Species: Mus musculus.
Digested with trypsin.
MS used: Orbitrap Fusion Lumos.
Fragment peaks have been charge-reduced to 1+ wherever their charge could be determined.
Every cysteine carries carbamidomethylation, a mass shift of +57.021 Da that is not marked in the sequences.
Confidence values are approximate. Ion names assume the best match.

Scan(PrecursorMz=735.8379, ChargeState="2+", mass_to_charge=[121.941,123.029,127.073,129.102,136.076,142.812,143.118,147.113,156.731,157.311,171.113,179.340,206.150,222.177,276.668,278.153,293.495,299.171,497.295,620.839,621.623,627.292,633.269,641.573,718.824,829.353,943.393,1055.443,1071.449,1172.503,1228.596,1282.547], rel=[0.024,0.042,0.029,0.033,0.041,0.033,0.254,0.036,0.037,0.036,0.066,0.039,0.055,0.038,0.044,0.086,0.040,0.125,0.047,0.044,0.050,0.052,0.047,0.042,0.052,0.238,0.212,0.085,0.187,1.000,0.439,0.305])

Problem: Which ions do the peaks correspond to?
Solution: 147.113 -> y1 +K, 278.153 -> y2 +M, 627.292 -> y4 +WY, 829.353 -> y6 +SD, 943.393 -> y7 +N, 1071.449 -> y8 +Q, 1172.503 -> y9 +T, 171.113 -> b2 +GL, 299.171 -> b3 +Q, 129.102 -> y1-H2O, 1282.547 -> y10-H2O, 143.118 -> a2, 136.076 -> imm Y

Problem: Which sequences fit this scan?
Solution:
#1 GLQTQNSDWYMK (almost certain, 99%)

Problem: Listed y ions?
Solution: y1, y2, y4, y6, y7, y8 and y9.

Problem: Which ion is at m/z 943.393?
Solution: m/z 943.393 is due to y7, that is, the last 7 residues (NSDWYMK), charge 1+.

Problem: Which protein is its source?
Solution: Ras GTPase-activating-like protein IQGAP1 (Iqgap1, Q9JKF1), residues 337 to 348 (not unique: other genes encoding it, 1).

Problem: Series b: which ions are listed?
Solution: b2 and b3.